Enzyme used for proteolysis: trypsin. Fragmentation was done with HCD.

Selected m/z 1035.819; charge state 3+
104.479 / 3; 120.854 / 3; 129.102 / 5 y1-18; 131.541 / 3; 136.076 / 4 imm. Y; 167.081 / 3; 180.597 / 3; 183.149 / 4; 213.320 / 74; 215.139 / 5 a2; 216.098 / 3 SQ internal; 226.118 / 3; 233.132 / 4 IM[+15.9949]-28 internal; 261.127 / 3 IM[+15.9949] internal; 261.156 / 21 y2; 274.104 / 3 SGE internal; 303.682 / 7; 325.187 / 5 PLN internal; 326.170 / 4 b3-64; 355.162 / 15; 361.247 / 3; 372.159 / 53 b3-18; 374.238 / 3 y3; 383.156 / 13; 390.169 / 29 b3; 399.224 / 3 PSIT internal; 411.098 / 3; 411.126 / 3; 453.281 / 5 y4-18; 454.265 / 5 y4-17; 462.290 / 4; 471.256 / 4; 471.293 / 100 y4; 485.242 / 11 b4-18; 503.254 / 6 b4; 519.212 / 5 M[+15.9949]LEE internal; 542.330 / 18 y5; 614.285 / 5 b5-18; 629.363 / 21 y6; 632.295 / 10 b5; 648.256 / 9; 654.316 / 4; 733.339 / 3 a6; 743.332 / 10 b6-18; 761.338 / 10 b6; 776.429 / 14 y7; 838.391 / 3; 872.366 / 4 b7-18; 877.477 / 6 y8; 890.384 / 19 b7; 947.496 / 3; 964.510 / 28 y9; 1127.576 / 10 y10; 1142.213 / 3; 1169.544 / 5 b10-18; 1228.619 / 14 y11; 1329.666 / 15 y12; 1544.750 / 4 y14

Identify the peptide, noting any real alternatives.
- EIM[+15.9949]LEEEPSITSGESQTTYSTFSAPLNK, almost certain

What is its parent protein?
WD repeat and coiled-coil-containing protein (WDCP, Q9H6R7, Homo sapiens), residues 430 to 457.

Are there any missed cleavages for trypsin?
None present.